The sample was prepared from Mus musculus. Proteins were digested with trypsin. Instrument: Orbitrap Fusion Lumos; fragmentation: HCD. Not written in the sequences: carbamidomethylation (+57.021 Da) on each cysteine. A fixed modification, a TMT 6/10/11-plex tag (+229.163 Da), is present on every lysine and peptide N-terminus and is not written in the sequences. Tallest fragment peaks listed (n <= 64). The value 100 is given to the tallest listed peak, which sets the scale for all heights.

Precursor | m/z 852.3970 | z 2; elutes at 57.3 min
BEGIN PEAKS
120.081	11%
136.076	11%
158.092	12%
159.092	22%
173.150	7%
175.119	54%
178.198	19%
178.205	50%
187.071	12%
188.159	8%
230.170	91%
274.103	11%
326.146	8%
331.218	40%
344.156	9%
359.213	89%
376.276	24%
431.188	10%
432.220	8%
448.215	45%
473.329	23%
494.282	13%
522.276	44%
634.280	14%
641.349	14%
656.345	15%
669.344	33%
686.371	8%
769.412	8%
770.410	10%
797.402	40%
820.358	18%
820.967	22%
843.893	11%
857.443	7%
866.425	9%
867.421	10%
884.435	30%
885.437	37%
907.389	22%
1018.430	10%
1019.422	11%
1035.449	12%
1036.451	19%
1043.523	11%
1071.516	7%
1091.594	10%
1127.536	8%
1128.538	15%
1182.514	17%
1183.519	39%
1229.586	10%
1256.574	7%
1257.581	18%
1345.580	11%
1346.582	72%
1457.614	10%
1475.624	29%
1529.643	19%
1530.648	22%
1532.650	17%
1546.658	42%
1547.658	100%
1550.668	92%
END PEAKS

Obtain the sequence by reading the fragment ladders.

The 2+ precursor ion, m/z 852.3970, has neutral mass 1702.779 Da.

y-ion ladder, read starting at the C-terminus, from H2O plus a proton (19.018):
y1 175.119: +156.101 = R
y? 448.215: +273.096 = possibly C(+57.02) + L/I, or S + W (order not shown)
y? 634.280: +186.065 = possibly W, or A + D, or E + G (order not shown)
y? 820.358: +186.078 = W
y? 907.389: +87.031 = S
y? 1035.449: +128.060 = Q
y? 1182.514: +147.065 = F
y? 1345.580: +163.066 = Y
From the last y ion up to MH+: 358.21 = E with the terminal +229.16

The b ions, taken from the N-terminus, build up from a proton (1.007):
b1 359.213: +358.206 = E with the terminal +229.16
b2 522.276: +163.063 = Y
b3 669.344: +147.068 = F
b4 797.402: +128.058 = Q
b5 884.435: +87.033 = S
b7 1127.536: +243.101 = possibly D + Q, or E + N, or G + W (order not shown)
b8 1256.574: +129.038 = E

b 1127.536 plus y 634.280 differs from the neutral mass plus two protons by 57.02 = G

Result: EYFQSWGE<gap 273.096>R, incomplete where a mass is shown.

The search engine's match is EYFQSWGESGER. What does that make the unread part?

Gap 273.096 -> SGE (273.096)
Whole peptide: calculated 1702.779 Da, measured 1702.779.

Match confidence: 99%
Ion assignments: 120.081 immonium F | 136.076 immonium Y | 158.092 y1-17 | 159.092 immonium W | 175.119 y1 | 187.071 int(GE) | 230.170 intact tag | 274.103 int(GES) | 331.218 a1 | 344.156 y3-17 | 359.213 b1 | 431.188 y4-17 | 448.215 y4 | 494.282 a2 | 522.276 b2 | 634.280 y6 | 641.349 a3 | 669.344 b3 | 769.412 a4 | 797.402 b4 | 820.358 y7 | 866.425 b5-18 | 884.435 b5 | 907.389 y8 | 1018.430 y9-17 | 1035.449 y9 | 1127.536 b7 | 1182.514 y10 | 1256.574 b8 | 1345.580 y11